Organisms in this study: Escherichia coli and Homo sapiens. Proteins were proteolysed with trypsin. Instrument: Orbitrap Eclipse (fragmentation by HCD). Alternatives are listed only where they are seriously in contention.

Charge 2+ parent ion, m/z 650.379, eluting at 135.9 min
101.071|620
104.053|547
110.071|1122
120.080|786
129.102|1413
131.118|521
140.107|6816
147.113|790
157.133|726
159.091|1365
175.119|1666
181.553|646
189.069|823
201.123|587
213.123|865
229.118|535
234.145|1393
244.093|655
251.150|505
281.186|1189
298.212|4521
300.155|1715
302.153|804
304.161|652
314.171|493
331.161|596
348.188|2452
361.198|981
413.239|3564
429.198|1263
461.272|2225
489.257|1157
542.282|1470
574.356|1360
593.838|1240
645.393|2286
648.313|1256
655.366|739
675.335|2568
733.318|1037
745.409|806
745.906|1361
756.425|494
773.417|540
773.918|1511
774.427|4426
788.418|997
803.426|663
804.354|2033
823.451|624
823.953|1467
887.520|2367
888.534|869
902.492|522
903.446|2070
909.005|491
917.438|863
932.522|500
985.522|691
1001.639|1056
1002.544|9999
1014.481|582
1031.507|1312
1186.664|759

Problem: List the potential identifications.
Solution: LK[+56.0262]DLEALLNSK
Estimated confidence: very likely

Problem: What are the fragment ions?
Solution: y1-H2O at 129.102, y1 at 147.113, internal DL-CO at 201.123, internal DL at 229.118, y2 at 234.145, b2-NH3 at 281.186, b2 at 298.212, internal K[+56.0262]D at 300.155, internal LEA at 314.171, y3-NH3 at 331.161, y3 at 348.188, b3 at 413.239, internal DLEA at 429.198, y4 at 461.272, internal K[+56.0262]DLE at 542.282, y5 at 574.356, y10²⁺ at 593.838, y6 at 645.393, b5 at 655.366, y7-H2O at 756.425, y8 at 887.520, y9-NH3 at 985.522, y9 at 1002.544, y10 at 1186.664

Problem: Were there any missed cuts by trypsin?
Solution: No.

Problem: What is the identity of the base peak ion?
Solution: For m/z 1002.544, the assignment is y9: the last 9 residues (DLEALLNSK), charge 1+.